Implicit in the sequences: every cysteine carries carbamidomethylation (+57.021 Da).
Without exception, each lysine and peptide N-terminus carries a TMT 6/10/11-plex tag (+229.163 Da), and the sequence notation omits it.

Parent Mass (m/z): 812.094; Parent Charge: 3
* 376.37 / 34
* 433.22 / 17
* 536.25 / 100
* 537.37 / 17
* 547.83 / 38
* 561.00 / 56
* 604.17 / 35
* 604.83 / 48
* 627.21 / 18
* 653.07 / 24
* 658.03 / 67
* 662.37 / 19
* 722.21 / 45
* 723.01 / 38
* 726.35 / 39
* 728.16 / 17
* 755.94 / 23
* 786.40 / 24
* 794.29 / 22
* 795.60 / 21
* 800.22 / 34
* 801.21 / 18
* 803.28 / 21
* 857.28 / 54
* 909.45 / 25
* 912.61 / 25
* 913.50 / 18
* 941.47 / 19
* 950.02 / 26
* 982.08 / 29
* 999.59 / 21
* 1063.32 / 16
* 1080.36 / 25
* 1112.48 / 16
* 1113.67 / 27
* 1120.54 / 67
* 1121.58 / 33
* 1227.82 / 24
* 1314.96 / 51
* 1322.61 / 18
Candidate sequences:
1. GIVQVWSIDSPDWWCK, probability 99%
Mods: only the fixed ones
Molecular formula: C108[13C]8H170N24[15N]2O29S
Backbone bonds with an ion: 10 of 15
Organism: Paratrimastix pyriformis
Precursor neutral mass: 2433.260 Da
Residues the ladder does not order: G1-Q4, P11-W13
Fragment assignments:
* 376.37 / 34 = y1
* 433.22 / 17 = unassigned
* 536.25 / 100 = y2
* 537.37 / 17 = y2 13C
* 547.83 / 38 = b8-H2O++
* 561.00 / 56 = y6++
* 604.17 / 35 = unassigned
* 604.83 / 48 = unassigned
* 627.21 / 18 = b4
* 653.07 / 24 = unassigned
* 658.03 / 67 = b10++
* 662.37 / 19 = unassigned
* 722.21 / 45 = y3
* 723.01 / 38 = unassigned
* 726.35 / 39 = b5
* 728.16 / 17 = unassigned
* 755.94 / 23 = unassigned
* 786.40 / 24 = unassigned
* 794.29 / 22 = unassigned
* 795.60 / 21 = unassigned
* 800.22 / 34 = unassigned
* 801.21 / 18 = unassigned
* 803.28 / 21 = unassigned
* 857.28 / 54 = b13++
* 909.45 / 25 = unassigned
* 912.61 / 25 = b6
* 913.50 / 18 = b6 13C
* 941.47 / 19 = unassigned
* 950.02 / 26 = b14++
* 982.08 / 29 = unassigned
* 999.59 / 21 = b7
* 1063.32 / 16 = unassigned
* 1080.36 / 25 = unassigned
* 1112.48 / 16 = b8
* 1113.67 / 27 = unassigned
* 1120.54 / 67 = y6
* 1121.58 / 33 = y6 13C
* 1227.82 / 24 = b9
* 1314.96 / 51 = b10
* 1322.61 / 18 = y8

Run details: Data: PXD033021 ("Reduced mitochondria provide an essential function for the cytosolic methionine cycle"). The sample was prepared from Paratrimastix pyriformis. Recorded for this sample: material: cells; tmt channels: differential centrifugation subcellular fractions (LOPIT). The protein sample was treated with trypsin for digestion. Acquired on Orbitrap Fusion with CID. Expect fragment mass errors of up to 0.5 m/z.